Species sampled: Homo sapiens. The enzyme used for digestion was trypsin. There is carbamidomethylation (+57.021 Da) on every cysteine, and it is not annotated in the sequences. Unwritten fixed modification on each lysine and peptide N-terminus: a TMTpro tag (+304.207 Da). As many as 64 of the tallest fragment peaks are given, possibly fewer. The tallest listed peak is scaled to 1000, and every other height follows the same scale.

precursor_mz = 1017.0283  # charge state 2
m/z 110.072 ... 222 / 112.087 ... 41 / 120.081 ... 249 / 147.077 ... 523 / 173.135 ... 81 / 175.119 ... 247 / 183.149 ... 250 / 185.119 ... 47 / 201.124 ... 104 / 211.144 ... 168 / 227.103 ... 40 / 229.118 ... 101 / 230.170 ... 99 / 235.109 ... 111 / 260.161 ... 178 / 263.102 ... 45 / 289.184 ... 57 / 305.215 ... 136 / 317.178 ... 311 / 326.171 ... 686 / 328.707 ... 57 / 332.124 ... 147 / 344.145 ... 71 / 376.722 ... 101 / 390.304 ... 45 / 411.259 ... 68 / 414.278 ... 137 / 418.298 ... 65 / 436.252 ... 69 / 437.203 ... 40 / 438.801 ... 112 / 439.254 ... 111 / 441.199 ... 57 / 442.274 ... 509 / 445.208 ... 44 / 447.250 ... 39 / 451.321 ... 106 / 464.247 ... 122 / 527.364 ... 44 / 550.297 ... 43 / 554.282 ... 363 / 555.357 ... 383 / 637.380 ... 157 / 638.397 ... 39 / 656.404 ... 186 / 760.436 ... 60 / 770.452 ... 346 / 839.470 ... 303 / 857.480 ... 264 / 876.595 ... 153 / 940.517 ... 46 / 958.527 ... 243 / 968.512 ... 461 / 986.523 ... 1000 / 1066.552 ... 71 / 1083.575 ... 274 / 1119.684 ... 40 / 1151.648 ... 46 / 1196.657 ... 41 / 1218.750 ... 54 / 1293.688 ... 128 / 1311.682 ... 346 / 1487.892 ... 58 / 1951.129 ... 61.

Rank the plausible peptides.
HLTNSEPLDLDFSIQ (confidence 0.99)

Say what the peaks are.
imm(H) at 110.072 | imm(F) at 120.081 | y_1 at 147.077 | internal PL-CO at 183.149 | internal SI at 201.124 | internal PL at 211.144 | internal EP at 227.103 | internal LD at 229.118 | internal FS at 235.109 | y_2 at 260.161 | internal DF at 263.102 | intact tag at 305.215 | internal PLD at 326.171 | internal DLD at 344.145 | a_1 at 414.278 | internal PLDL at 439.254 | b_1 at 442.274 | a_2 at 527.364 | internal PLDLD at 554.282 | b_2 at 555.357 | b_3-H2O at 638.397 | b_3 at 656.404 | b_4 at 770.452 | b_5-H2O at 839.470 | b_5 at 857.480 | a_6 at 958.527 | b_6-H2O at 968.512 | b_6 at 986.523 | b_7-NH3 at 1066.552 | b_7 at 1083.575 | b_8 at 1196.657 | b_9-H2O at 1293.688 | b_9 at 1311.682

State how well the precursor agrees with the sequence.
The m/z should be 1017.0292 in theory, so the error is -0.8 ppm.